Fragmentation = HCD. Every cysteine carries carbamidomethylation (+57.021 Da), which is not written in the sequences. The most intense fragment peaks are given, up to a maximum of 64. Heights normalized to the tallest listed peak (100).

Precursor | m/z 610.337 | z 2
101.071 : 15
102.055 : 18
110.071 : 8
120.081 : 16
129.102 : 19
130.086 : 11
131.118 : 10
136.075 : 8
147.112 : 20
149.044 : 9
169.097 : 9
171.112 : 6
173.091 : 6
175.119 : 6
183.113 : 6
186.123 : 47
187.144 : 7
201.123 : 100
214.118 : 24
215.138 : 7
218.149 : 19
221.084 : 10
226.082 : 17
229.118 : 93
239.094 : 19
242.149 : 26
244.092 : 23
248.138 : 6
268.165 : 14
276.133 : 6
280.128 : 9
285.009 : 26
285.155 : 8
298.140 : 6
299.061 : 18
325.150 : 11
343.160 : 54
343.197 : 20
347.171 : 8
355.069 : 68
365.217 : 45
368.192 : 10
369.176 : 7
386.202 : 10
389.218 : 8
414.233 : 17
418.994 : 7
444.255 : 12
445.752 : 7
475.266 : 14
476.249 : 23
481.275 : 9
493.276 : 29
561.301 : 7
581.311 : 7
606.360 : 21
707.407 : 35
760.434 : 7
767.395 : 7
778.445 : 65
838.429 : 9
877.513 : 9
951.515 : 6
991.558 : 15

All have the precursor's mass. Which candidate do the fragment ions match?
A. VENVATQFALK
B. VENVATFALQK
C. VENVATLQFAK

Result: C, VENVATLQFAK.

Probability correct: 0.99
Assignments: 147.112 y1, 218.149 y2, 365.217 y3, 493.276 y4, 606.360 y5, 707.407 y6, 778.445 y7, 877.513 y8, 991.558 y9, 229.118 b2, 343.160 b3, 129.102 y1-H2O, 130.086 y1-NH3, 475.266 y4-H2O, 476.249 y4-NH3, 760.434 y7-H2O, 325.150 b3-H2O, 838.429 b8-NH3, 201.123 a2, 171.112 int. VA, 173.091 int. AT, 186.123 int. NV-CO, 187.144 int. TL-CO, 214.118 int. NV, 215.138 int. TL, 226.082 int. EN-H2O, 242.149 int. LQ, 244.092 int. EN, 248.138 int. QF-CO, 276.133 int. QF, 285.155 int. NVA, 343.197 int. TLQ, 347.171 int. QFA, 386.202 int. NVAT, 389.218 int. LQF, 414.233 int. ATLQ, 101.071 imm. Q, 102.055 imm. E, 120.081 imm. F